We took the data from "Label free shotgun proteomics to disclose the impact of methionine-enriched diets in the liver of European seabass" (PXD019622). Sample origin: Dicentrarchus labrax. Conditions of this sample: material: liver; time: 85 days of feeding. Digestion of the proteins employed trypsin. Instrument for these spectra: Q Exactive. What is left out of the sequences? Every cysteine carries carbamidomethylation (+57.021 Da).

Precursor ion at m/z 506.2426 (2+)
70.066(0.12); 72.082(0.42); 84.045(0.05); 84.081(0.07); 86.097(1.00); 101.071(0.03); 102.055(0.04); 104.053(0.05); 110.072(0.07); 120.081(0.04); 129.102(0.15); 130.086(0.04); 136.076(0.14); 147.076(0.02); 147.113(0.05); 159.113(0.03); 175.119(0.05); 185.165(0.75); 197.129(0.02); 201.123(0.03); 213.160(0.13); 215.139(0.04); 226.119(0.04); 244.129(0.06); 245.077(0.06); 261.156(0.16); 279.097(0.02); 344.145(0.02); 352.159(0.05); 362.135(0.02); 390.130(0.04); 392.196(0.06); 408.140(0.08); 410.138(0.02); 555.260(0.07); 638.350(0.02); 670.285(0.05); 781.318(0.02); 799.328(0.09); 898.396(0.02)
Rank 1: LVEDYMNK (0.99)
Modifications: none; Molecular formula: C44H70N10O15S; Calculated monoisotopic mass: 1010.4743 Da; Explained intensity: 86%; Backbone bonds with an ion: 7 of 7; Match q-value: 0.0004; Observed mass: 1010.471 Da
Peak labels: imm V (72.082), imm E-H2O (84.045), imm K-NH3 (84.081), imm L/I (86.097), imm E (102.055), imm M (104.053), y1-H2O (129.102), y1-NH3 (130.086), imm Y (136.076), y1 (147.113), a2 (185.165), b2 (213.160), y2-NH3 (244.129), int. ED (245.077), y2 (261.156), int. DY (279.097), int. VED (344.145), int. EDY-H2O (390.130), y3 (392.196), int. EDY (408.140), int. DYM (410.138), y4 (555.260), y5 (670.285), y6-H2O (781.318), y6 (799.328), y7 (898.396)